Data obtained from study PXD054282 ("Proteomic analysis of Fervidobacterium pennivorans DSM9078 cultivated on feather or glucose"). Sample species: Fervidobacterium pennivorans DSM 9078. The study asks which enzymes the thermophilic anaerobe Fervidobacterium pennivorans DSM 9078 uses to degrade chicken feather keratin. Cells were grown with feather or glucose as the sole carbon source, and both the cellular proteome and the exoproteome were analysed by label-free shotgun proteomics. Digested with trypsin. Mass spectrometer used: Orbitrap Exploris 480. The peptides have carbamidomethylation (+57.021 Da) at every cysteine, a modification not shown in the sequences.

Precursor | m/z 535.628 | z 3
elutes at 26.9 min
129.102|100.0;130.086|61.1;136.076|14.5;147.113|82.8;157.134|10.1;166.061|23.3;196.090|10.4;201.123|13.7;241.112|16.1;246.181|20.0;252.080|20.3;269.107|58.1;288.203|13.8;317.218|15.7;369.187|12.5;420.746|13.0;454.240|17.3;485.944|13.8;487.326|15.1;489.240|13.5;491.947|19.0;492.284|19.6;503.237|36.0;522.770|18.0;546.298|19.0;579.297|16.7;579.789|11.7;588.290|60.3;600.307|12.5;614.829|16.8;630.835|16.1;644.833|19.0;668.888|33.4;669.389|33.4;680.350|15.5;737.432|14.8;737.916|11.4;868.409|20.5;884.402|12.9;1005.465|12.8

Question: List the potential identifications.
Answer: MHTNRIDHIGIAVK [99%]

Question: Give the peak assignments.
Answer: y1-H2O 129.102, y1 147.113, y1-NH3 130.086, b10^2 588.290, b2 269.107, b8^2 503.237, y12^2 13C 669.389, y12^2 668.888, b7 868.409, y2 246.181, y13^3 13C 492.284, y13^3 491.947, b11^2 644.833, a2 241.112, y3 317.218, b12^2 680.350, y5 487.326, b8 1005.465